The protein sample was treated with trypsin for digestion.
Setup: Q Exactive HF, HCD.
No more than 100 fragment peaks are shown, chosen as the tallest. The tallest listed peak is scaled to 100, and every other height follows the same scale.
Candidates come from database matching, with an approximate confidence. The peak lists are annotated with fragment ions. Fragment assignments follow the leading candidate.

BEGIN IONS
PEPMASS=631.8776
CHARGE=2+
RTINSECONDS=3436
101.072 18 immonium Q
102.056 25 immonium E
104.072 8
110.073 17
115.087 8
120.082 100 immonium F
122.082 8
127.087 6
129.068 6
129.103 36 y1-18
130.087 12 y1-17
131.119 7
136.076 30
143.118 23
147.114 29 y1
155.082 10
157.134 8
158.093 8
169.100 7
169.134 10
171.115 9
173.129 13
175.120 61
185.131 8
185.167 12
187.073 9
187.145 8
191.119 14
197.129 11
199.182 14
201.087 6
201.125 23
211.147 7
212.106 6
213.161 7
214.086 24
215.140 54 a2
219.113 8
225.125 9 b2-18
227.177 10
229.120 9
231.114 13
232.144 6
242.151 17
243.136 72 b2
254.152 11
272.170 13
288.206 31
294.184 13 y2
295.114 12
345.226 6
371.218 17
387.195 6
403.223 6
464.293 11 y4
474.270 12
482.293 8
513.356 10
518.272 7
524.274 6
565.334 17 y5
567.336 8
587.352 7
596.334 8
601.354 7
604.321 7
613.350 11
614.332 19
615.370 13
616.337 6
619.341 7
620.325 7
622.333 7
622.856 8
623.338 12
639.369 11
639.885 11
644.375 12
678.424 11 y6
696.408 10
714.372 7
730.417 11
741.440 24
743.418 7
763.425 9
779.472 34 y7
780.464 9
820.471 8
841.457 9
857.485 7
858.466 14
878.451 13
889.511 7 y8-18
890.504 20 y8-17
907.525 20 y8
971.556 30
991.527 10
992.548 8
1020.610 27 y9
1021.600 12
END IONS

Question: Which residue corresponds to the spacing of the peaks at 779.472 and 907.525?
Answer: The gap equals 128.053 and corresponds to glutamine (Q), which has a residue mass of 128.059.

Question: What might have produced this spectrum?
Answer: IEIQTLTGLFK
ID confidence: very strong
Alternative assignments: nothing close

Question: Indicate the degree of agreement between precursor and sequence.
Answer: Compared with the calculated m/z (631.8714), the error amounts to +9.9 ppm.

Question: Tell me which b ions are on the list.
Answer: b2.